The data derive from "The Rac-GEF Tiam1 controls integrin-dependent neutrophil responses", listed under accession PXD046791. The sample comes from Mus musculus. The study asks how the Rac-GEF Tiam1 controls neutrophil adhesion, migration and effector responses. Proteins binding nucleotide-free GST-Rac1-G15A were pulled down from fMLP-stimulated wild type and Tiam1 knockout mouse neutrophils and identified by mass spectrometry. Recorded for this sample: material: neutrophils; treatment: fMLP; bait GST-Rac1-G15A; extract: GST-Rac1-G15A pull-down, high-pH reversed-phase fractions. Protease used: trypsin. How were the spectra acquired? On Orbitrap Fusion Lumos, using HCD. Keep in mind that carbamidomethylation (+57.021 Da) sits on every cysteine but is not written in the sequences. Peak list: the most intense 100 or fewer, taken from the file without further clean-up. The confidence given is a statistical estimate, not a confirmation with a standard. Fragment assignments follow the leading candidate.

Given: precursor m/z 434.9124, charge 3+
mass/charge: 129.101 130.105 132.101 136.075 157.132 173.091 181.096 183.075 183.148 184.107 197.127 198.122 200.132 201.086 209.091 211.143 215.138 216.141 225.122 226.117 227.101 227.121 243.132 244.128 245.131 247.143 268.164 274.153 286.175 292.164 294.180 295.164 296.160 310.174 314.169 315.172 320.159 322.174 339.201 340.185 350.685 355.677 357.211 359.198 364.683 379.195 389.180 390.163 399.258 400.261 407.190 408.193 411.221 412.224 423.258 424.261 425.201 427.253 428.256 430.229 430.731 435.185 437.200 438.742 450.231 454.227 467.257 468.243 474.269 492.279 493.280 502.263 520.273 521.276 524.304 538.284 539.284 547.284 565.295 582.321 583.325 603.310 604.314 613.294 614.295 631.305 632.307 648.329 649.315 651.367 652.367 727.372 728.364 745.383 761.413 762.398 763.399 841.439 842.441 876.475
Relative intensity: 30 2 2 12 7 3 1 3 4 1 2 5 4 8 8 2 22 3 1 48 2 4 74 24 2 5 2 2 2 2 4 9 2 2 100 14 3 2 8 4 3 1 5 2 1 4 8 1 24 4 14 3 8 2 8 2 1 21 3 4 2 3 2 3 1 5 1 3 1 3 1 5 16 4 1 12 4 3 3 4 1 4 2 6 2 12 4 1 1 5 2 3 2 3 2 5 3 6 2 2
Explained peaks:
132.101,y1
295.164,y2
423.258,y3
538.284,y4
651.367,y5
876.475,y7
438.742,y7(2+)
243.132,b2
314.169,b3
427.253,b4
524.304,b5
520.273,y4-18
761.413,y6-18
762.398,y6-17
430.229,y7-17(2+)
225.122,b2-18
296.160,b3-18
215.138,a2
286.175,a3
399.258,a4
173.091,EA-28 internal
183.075,EA-18 internal
183.148,IP-28 internal
198.122,PQ-28 internal
201.086,EA internal
211.143,IP internal
226.117,PQ internal
244.128,DK internal
292.164,KY internal
339.201,IPQ internal
357.211,IDK internal
407.190,DKY internal
411.221,EAIP internal
454.227,PQID internal
582.321,PQIDK internal
745.383,PQIDKY internal
136.075,Imm-Y
216.141,a2 M+1
227.121,PQ internal M+1
245.131,DK internal M+1
315.172,b3 M+1
400.261,a4 M+1
408.193,DKY internal M+1
412.224,EAIP internal M+1
424.261,y3 M+1
428.256,b4 M+1
430.731,y7-17(2+) M+1
521.276,y4-18 M+1
539.284,y4 M+1
583.325,PQIDK internal M+1
652.367,y5 M+1
763.399,y6-17 M+1
Likeliest peptide: IEAIPQIDKYL
Confidence: 99%
Chemical formula: C61H99N13O18 | Calculated mass: 1301.7231 Da | Precursor error: -5.9 ppm | Explained intensity: 75% | Cleavages seen: 9 of 10 | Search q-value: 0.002 | Precursor neutral mass: 1301.715 Da | Termini: one end was not made by the enzyme